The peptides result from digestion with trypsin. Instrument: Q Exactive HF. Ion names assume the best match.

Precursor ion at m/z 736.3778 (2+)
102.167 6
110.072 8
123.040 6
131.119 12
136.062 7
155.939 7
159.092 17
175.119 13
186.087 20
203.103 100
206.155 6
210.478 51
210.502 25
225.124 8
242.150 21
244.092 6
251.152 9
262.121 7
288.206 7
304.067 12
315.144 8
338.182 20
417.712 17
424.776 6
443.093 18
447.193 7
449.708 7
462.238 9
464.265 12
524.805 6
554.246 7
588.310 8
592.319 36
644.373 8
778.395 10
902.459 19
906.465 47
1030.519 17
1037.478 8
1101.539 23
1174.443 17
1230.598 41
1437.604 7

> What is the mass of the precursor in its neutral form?
1470.741 Da, where the mass equals 2 times (m/z − 1.00728).

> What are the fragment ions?
175.119 = y(1) | 288.206 = y(2) | 644.373 = y(5) | 902.459 = y(7) | 1030.519 = y(8) | 1230.598 = y(10) | 242.150 = b(2) | 225.124 = b(2)-NH3

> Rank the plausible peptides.
1. LQEAQEENELLR, fairly high

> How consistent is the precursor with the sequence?
That is an error of +6.5 ppm, since the calculated m/z is 736.3730.

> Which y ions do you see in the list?
y1, y2, y5, y7, y8 and y10.